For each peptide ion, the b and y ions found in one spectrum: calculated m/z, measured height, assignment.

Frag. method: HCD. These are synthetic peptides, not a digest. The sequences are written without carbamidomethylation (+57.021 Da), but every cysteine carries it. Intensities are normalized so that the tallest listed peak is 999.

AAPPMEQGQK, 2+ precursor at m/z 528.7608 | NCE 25
143.0815 10 b2, 409.1973 10 y7^2, 457.7237 999 y8^2, 817.3873 40 y7, 914.4400 30 y8

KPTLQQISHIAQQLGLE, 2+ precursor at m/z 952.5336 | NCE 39
148.0604 260 y1, 226.1550 579 b2, 261.1445 160 y2, 318.1660 40 y3, 327.2027 60 b3
431.2500 70 y4, 440.2867 50 b4, 448.7636 50 b8^2, 517.2931 999 b9^2, 548.2933 30 y10^2
573.8351 390 b10^2, 609.3537 490 b11^2, 673.3830 350 b12^2, 687.3672 20 y6, 696.4039 200 b6
737.4122 150 b13^2, 809.4880 260 b7, 888.4861 50 y16^2, 896.5200 420 b8, 1008.5472 30 y9
1033.5789 350 b9, 1146.6630 130 b10, 1217.7001 100 b11

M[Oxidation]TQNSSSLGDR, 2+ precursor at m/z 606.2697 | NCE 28
175.1190 240 y1, 249.0903 500 b2, 290.1459 40 y2, 347.1674 500 y3, 377.1489 270 b3
460.2514 170 y4, 482.2281 150 y9^2, 491.1919 80 b4, 547.2834 300 y5, 578.2239 80 b5
634.3155 559 y6, 721.3475 739 y7, 835.3904 999 y8, 963.4490 729 y9, 1064.4967 220 y10

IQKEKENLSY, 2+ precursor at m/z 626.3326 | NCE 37
182.0812 999 y1, 242.1499 589 b2, 269.1132 929 y2, 370.2449 60 b3, 382.1973 50 y3
435.7376 120 b7^2, 499.2875 180 b4, 505.7613 80 y8^2, 753.3777 250 y6, 756.4250 70 b6
870.4680 320 b7, 882.4203 210 y7, 983.5520 80 b8, 1010.5153 789 y8, 1138.5739 40 y9